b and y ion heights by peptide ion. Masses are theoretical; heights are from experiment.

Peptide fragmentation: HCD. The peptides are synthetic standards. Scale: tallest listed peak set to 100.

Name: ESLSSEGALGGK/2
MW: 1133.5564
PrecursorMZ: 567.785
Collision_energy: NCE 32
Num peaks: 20
147.113 3 y1+
204.134 6 y2+
217.082 20 b2+
261.156 31 y3+
330.166 2 b3+
359.690 1 y8++
374.240 17 y4+
403.206 2 y9++
417.198 2 b4+
445.277 5 y5+
459.748 2 y10++
502.298 34 y6+
504.230 1 b5+
631.341 26 y7+
633.273 1 b6+
718.373 56 y8+
761.331 1 b8+
805.405 100 y9+
918.489 13 y10+
1005.521 4 y11+

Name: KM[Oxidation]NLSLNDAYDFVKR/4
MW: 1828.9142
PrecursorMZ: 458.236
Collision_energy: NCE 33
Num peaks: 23
175.119 77 y1+
252.136 2 b4++
275.179 17 y4++
276.138 6 b2+
295.652 20 b5++
303.214 32 y2+
332.692 28 y5++
390.181 51 b3+
402.282 29 y3+
414.224 61 y6++
449.743 59 y7++
503.265 47 b4+
507.256 57 y8++
549.351 66 y4+
564.278 58 y9++
590.297 67 b5+
620.820 14 y10++
664.378 100 y5+
703.381 14 b6+
827.441 62 y6+
898.478 26 y7+
1013.505 10 y8+
1127.548 3 y9+

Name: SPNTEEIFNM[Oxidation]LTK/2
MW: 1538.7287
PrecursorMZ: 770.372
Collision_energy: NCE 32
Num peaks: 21
147.113 39 y1+
185.092 93 b2+
248.160 62 y2+
299.135 33 b3+
361.245 28 y3+
400.183 48 b4+
508.280 29 y4+
529.225 25 b5+
622.323 54 y5+
658.268 34 b6+
726.856 29 y12++
769.391 100 y6+
771.352 14 b7+
882.475 59 y7+
918.420 4 b8+
1011.518 69 y8+
1032.463 6 b9+
1140.561 53 y9+
1179.499 4 b10+
1241.608 44 y10+
1355.651 30 y11+

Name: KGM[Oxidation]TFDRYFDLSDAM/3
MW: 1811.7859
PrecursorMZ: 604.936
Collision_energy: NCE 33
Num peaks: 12
150.058 100 y1+
186.124 2 b2+
221.095 19 y2+
434.207 2 b4+
508.237 2 b8++
581.771 6 b9++
639.285 63 b10++
695.827 25 b11++
739.343 10 b12++
796.856 84 b13++
832.375 13 b14++
1277.562 2 b10+

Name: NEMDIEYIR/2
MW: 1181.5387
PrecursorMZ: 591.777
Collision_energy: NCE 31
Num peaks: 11
175.119 22 y1+
244.093 48 b2+
288.203 9 y2+
375.133 12 b3+
451.266 24 y3+
490.160 6 b4+
580.309 45 y4+
693.393 51 y5+
808.420 84 y6+
939.460 100 y7+
1068.503 5 y8+

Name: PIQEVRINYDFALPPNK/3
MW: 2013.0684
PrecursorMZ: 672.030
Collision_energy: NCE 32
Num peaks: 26
147.113 6 y1+
211.144 17 b2+
228.134 1 y4++
261.156 4 y2+
339.203 5 b3+
358.208 13 y3+
362.211 4 b6++
455.261 100 y4+
468.245 3 b4+
475.775 1 b8++
557.306 1 b9++
568.345 6 y5+
614.820 19 b10++
639.382 2 y6+
688.354 7 b11++
723.872 9 b12++
773.922 9 y13++
786.451 6 y7+
838.444 11 y14++
901.478 3 y8+
902.473 46 y15++
950.542 3 b8+
959.015 19 y16++
1228.632 7 b10+
1446.738 6 b12+
1559.822 3 b13+

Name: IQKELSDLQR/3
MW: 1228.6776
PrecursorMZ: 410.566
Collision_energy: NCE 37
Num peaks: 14
175.119 60 y1+
208.634 1 y3++
242.150 18 b2+
303.178 37 y2+
370.245 2 b3+
416.262 100 y3+
494.775 2 y8++
499.287 9 b4+
531.289 45 y4+
618.321 74 y5+
731.405 53 y6+
814.430 1 b7+
860.447 59 y7+
988.542 3 y8+

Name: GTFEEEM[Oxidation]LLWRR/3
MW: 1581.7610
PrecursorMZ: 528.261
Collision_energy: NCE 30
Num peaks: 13
159.076 21 b2+
175.119 7 y1+
259.153 1 y3++
315.695 1 y4++
331.220 1 y2+
372.237 2 y5++
435.187 1 b4+
445.755 7 y6++
510.276 20 y7++
517.299 1 y3+
574.798 77 y8++
639.319 98 y9++
712.853 100 y10++

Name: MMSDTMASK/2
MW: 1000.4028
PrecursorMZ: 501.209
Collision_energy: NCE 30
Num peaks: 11
147.113 7 y1+
234.145 12 y2+
263.088 13 b2+
305.182 13 y3+
350.120 2 b3+
435.688 1 y8++
436.222 5 y4+
537.270 15 y5+
652.297 8 y6+
739.329 100 y7+
870.370 42 y8+

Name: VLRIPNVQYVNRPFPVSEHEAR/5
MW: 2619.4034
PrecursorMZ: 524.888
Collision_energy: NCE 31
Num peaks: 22
175.119 14 y1+
213.160 64 b2+
241.676 6 b4++
246.156 30 y2+
256.632 41 y4++
364.670 33 y6++
369.261 8 b3+
375.199 32 y3+
462.730 23 y8++
480.244 10 y12+++
512.258 54 y4+
513.267 43 y13+++
567.622 39 y14+++
584.791 9 y10++
641.300 29 y5+
693.441 20 b6+
719.863 33 y12++
728.332 100 y6+
769.397 52 y13++
803.424 12 y20+++
850.929 60 y14++
914.958 13 y15++

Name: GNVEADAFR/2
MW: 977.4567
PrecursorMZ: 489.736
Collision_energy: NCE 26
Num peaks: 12
172.072 63 b2+
175.119 7 y1+
271.140 21 b3+
290.148 2 y5++
322.187 6 y2+
393.224 18 y3+
400.183 4 b4+
404.203 10 y7++
508.251 29 y4+
579.289 100 y5+
708.331 100 y6+
807.400 27 y7+

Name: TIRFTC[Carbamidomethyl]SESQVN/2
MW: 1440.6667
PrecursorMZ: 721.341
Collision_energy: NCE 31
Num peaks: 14
133.061 14 y1+
215.139 11 b2+
232.129 14 y2+
371.240 16 b3+
433.713 8 b7++
498.234 21 b8++
541.750 17 b9++
619.356 18 b5+
655.314 11 b11++
779.387 35 b6+
866.419 25 b7+
995.461 97 b8+
1082.494 35 b9+
1210.552 100 b10+